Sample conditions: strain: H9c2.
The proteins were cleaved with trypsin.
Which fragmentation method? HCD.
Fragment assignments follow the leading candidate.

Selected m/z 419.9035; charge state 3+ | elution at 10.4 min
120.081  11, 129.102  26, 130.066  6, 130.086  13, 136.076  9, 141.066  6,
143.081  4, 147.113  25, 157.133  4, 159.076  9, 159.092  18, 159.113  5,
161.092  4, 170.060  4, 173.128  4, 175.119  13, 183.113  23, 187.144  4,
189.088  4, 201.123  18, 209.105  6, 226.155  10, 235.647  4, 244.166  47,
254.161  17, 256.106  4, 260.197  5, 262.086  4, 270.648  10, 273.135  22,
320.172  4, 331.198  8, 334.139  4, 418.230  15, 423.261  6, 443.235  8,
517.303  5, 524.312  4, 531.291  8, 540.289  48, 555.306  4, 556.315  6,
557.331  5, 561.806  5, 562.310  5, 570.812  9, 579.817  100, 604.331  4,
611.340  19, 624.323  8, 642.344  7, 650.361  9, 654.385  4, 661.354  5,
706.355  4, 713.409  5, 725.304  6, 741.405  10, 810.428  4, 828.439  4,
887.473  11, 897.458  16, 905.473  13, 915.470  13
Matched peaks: 120.081 (immonium F), 129.102 (y1-H2O), 130.086 (y1-NH3), 147.113 (y1), 226.155 (y2-H2O), 244.166 (y2), 331.198 (y3), 418.230 (y4), 517.303 (y5), 531.291 (y10²⁺), 555.306 (int(PRPFG)), 570.812 (y11-H2O²⁺), 579.817 (y11²⁺), 604.331 (y6), 661.354 (y7), 713.409 (a7), 741.405 (b7), 905.473 (y9)
Proposed sequence: VPRPFGSVSSPK (prob. 0.99)
Modified residues: none
Elemental formula: C57H92N16O16
Calculated mass: 1256.6877 Da
Share of listed intensity explained: 44%
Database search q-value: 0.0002
Order not fixed by the main ion series: P4-F5